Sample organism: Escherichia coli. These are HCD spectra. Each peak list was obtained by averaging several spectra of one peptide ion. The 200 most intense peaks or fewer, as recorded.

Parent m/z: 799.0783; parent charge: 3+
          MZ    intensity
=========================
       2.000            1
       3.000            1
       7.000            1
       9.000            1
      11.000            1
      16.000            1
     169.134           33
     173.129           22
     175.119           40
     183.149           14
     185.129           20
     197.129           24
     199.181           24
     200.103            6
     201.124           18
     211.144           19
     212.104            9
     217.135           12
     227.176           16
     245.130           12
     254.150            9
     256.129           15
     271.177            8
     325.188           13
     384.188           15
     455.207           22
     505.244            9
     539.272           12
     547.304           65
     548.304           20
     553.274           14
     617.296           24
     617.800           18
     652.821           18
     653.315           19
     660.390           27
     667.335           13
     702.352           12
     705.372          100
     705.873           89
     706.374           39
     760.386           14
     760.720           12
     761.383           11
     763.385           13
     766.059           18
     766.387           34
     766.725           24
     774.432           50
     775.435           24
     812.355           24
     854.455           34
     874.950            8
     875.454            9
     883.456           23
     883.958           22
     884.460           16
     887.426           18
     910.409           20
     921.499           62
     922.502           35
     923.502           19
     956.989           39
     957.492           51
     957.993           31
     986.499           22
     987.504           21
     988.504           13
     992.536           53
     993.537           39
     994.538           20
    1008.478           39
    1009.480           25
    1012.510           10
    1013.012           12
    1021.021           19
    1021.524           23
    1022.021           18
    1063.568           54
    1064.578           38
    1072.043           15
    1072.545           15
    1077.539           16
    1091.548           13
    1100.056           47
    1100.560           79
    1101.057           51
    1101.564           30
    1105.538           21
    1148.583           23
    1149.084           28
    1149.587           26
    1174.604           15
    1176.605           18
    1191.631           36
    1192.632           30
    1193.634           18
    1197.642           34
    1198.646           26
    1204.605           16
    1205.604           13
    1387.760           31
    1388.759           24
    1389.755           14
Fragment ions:
mz,ion
169.134,a2
175.119,y1
197.129,b2
200.103,QA internal
217.135,MI-CO internal
245.130,MI internal
254.150,b3
256.129,PGT internal
271.177,y2-NH3
325.188,PVQ internal
384.188,PGTQ internal
505.244,TQFQ internal
547.304,y5
548.304,y5 isotope
660.390,y6
766.059,y21+++
766.387,y21+++ isotope
766.725,y21+++ 2nd isotope
774.432,y7
775.435,y7 isotope
874.950,y16-NH3++
875.454,y16-NH3++ isotope
883.456,y16++
883.958,y16++ isotope
884.460,y16++ 2nd isotope
921.499,y8
922.502,y8 isotope
923.502,y8 2nd isotope
956.989,y17++
957.492,y17++ isotope
957.993,y17++ 2nd isotope
992.536,y9
993.537,y9 isotope
994.538,y9 2nd isotope
1008.478,b9
1009.480,b9 isotope
1012.510,y18-NH3++
1013.012,y18-NH3++ isotope
1021.021,y18++
1021.524,y18++ isotope
1022.021,y18++ 2nd isotope
1063.568,y10
1064.578,y10 isotope
1077.539,a10
1091.548,y20-NH3++
1100.056,y20++
1100.560,y20++ isotope
1101.057,y20++ 2nd isotope
1101.564,y20++ 3rd isotope
1105.538,b10
1148.583,y21++
1149.084,y21++ isotope
1149.587,y21++ 2nd isotope
1174.604,y11-NH3
1176.605,a11
1191.631,y11
1192.632,y11 isotope
1193.634,y11 2nd isotope
1204.605,b11
1205.604,b11 isotope
1387.760,y13
1388.759,y13 isotope
1389.755,y13 2nd isotope
Best hit: VPGTQFQLDPVQAAFNIGAMIR plus a sodium ion in place of a proton (+21.982 Da), site not determined (0.99)
Protein's organism: Escherichia coli